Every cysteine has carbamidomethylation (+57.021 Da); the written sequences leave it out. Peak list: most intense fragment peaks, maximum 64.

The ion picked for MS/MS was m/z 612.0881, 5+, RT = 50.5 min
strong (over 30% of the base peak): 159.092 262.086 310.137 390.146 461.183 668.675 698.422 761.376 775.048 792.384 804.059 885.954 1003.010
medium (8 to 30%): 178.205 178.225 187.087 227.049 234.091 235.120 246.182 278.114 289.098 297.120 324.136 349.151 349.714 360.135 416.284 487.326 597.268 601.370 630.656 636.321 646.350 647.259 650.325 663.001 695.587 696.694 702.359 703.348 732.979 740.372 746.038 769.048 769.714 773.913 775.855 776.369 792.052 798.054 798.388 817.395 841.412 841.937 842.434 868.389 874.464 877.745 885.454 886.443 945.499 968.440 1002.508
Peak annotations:
m/z 159.09: Imm-W
m/z 234.09: a2
m/z 235.12: int PH
m/z 246.18: y2
m/z 262.09: b2
m/z 289.10: int CQ
m/z 349.71: y7^2+
m/z 360.14: int CQA
m/z 390.15: b3
m/z 416.28: y4
m/z 461.18: b4
m/z 487.33: y5
m/z 601.37: y6
m/z 636.32: y17^3+
m/z 647.26: b5
m/z 668.68: y18^3+
m/z 698.42: y7
m/z 702.36: y19^3+
m/z 746.04: y20^3+
m/z 775.05: y21^3+
m/z 804.06: y22^3+
m/z 841.94: y15^2+
m/z 842.43: y15^2+ M+1
m/z 885.45: y16^2+
m/z 885.95: y16^2+ M+1
m/z 1002.51: y18^2+
m/z 1003.01: y18^2+ M+1
Best candidate: TCQAWSSMTPHSHSRTPENYPNAGLVK (prob. 0.99)
PTMs: only the fixed ones
Elemental formula: C130H198N40O42S2
Bonds covered: 16 of 26
Neutral mass: 3055.404 Da
Residues the ladder does not order: T1-C2, H13-Y20, G24-L25, V26-K27
Probable co-eluting peptide: YNALDLTNNGK, 2+, precursor 611.81. Ions: b2 278.11, b3 349.15, y6 646.35, y7 761.38, y8 874.46, y9 945.50

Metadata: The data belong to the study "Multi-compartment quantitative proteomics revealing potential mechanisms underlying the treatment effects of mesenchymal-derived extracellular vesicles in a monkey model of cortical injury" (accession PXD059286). Source organism: Macaca mulatta. Experimental condition: material: depleted plasma; health: cortical injury of primary motor cortex; time: 14 days after injury (before second infusion). Digestion of the proteins employed trypsin. Instrument: Orbitrap Fusion Lumos, HCD.